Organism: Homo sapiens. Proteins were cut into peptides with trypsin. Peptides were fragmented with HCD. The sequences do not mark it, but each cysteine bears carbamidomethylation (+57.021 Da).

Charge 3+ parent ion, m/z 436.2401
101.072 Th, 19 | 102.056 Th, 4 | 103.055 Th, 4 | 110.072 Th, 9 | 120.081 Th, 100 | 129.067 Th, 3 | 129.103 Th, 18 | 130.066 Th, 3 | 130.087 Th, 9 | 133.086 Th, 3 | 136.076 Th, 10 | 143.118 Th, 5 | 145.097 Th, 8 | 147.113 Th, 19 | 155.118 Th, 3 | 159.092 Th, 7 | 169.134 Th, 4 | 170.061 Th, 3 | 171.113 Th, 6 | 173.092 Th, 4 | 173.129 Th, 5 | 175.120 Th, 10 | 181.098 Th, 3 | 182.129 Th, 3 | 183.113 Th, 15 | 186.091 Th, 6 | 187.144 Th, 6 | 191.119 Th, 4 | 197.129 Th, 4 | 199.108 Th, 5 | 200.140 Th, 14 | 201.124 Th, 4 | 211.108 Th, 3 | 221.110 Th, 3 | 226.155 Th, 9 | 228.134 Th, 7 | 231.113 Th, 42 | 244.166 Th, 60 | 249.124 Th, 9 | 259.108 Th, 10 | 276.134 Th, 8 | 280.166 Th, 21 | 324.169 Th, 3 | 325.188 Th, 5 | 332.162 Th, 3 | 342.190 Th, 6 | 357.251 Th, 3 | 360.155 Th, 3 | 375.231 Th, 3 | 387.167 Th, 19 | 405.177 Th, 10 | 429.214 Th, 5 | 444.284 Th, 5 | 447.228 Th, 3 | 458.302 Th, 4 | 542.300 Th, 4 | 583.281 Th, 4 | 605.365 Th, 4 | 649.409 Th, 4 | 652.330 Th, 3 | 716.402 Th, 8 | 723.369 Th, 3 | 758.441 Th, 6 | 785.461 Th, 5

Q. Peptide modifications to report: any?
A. No.

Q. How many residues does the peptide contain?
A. It contains 11 residues.

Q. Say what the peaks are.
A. Q immonium 101.072 | a1+ 102.056 | F immonium 120.081 | y1-H2O+ 129.103 | y1-NH3+ 130.087 | y1+ 147.113 | internal VP-CO 169.134 | internal PT-CO 171.113 | internal PT-H2O 181.098 | internal VP 197.129 | internal PT 199.108 | internal QV-CO 200.140 | y2-H2O+ 226.155 | internal QV 228.134 | y2+ 244.166 | a2+ 249.124 | b2-H2O+ 259.108 | internal FQ 276.134 | internal QVP 325.188 | y3+ 357.251 | b3-H2O+ 387.167 | b3+ 405.177 | internal PTFT 447.228 | y4+ 458.302 | y5+ 605.365 | y7-H2O+ 785.461

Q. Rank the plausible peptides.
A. EFQVPTFTIPK (prob. 99%)

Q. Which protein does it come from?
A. Apolipoprotein B-100 (APOB, P04114), residues 1334 to 1344.

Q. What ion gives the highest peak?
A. At m/z 120.081: F immonium, corresponding to the immonium ion of phenylalanine.

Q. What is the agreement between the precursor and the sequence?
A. The calculated m/z comes out at 436.2396, for an error of +1.2 ppm.